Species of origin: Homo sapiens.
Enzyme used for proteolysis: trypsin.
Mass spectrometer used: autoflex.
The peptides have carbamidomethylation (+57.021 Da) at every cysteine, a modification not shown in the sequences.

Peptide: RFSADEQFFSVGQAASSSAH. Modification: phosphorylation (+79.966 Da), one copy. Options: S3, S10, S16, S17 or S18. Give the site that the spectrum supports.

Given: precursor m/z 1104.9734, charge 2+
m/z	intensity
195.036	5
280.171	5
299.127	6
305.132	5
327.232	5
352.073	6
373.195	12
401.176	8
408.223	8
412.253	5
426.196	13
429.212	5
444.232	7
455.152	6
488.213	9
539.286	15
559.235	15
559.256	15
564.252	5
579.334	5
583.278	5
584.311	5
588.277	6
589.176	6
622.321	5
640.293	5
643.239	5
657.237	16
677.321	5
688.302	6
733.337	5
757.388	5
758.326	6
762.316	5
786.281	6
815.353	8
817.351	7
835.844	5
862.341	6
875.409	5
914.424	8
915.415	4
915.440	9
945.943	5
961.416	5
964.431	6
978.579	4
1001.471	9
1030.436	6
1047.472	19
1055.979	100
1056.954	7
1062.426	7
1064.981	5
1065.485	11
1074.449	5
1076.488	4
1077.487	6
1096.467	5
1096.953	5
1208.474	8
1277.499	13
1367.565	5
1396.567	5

The modification lies on S3, hence RFS(+79.97)ADEQFFSVGQAASSSAH. The observation of b5 at 657.237, y11 at 1001.471 and b9 at 1208.474 is consistent with S3 and inconsistent with S10. Modification at S3 explains y5 at 488.213, b5 at 657.237 and y11 at 1001.471; modification at S16 does not. Modification at S3 explains y5 at 488.213, b5 at 657.237 and y11 at 1001.471; modification at S17 does not.

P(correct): 99%
What each peak is: 373.195 = b3-98 | 401.176 = y4 | 444.232 = b4-98 | 488.213 = y5 | 559.256 = y6 | 657.237 = b5 | 677.321 = b12-98^2 | 688.302 = b6-98 | 786.281 = b6 | 815.353 = y9 | 817.351 = b14-17^2 | 914.424 = y10 | 1001.471 = y11 | 1055.979 = parent-98^2 | 1096.467 = parent-17^2 | 1208.474 = b9 | 1277.499 = b10-18